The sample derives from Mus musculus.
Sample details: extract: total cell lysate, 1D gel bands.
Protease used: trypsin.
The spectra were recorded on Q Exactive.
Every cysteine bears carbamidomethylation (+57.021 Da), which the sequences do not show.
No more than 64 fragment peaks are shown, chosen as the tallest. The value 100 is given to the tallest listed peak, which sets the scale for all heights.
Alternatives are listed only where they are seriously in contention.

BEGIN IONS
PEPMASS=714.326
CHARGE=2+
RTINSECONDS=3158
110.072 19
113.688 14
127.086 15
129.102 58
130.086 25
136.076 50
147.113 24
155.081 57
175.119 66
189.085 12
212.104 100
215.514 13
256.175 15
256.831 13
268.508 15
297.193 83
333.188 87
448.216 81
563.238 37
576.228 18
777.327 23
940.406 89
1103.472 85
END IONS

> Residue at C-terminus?
Arginine [R].

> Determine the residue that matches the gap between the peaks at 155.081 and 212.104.
The interval measures 57.023 and matches glycine (G), residue mass 57.021.

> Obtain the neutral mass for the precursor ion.
Mass (neutral) 1426.637 Da, computed as (m/z − 1.00728) × 2.

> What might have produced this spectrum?
GPGLYYVDDN[Deamidated]GTR
Certainty: 0.98

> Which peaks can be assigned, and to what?
ion	m/z
y1	175.119
y3	333.188
y4	448.216
y5	563.238
y7	777.327
y8	940.406
y9	1103.472
b2	155.081
b3	212.104
a2	127.086
imm. Y	136.076

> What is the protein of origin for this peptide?
Proteasome subunit beta type-8 (Psmb8, P28063), residues 180 to 192.